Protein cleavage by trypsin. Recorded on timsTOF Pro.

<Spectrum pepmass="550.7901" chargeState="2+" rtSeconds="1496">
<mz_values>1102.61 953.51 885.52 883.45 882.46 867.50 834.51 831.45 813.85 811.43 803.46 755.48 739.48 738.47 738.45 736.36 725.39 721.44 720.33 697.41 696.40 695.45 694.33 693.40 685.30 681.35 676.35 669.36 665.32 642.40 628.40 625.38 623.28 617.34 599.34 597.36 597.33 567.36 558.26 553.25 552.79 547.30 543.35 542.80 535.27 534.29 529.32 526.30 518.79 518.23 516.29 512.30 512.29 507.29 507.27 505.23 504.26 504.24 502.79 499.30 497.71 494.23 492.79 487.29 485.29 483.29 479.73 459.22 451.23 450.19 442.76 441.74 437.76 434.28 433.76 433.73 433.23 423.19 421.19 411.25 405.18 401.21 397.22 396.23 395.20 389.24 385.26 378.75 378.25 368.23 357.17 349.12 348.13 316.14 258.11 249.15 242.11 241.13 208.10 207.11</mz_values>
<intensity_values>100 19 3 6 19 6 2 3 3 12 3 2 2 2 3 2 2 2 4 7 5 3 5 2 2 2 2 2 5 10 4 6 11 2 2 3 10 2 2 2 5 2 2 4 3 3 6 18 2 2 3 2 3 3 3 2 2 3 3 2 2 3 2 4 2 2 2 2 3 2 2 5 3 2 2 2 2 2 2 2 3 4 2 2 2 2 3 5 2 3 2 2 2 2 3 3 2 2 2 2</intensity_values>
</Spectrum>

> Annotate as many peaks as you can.
internal AAD 258.11, y3 389.24, y7-H2O 2+ 397.22, b4 405.18, b8 2+ 421.19, y8-NH3 2+ 433.23, y8 2+ 441.74, internal AHEI 451.23, b5 504.24, y4 526.30, y5 597.33, b7-H2O 694.33, y6 696.40, y7 811.43, y8 882.46, y9 953.51

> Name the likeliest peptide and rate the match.
FAADVAHEIK, 99%

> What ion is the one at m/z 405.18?
At m/z 405.18 the ion is b4, which denotes the first 4 residues (FAAD), charge 1+.

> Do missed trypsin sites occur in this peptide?
The peptide contains none.

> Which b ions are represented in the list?
b4, b5 and b8.

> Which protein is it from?
histidine kinase (chvG, A0A0H3C4S8), residues 303 to 312.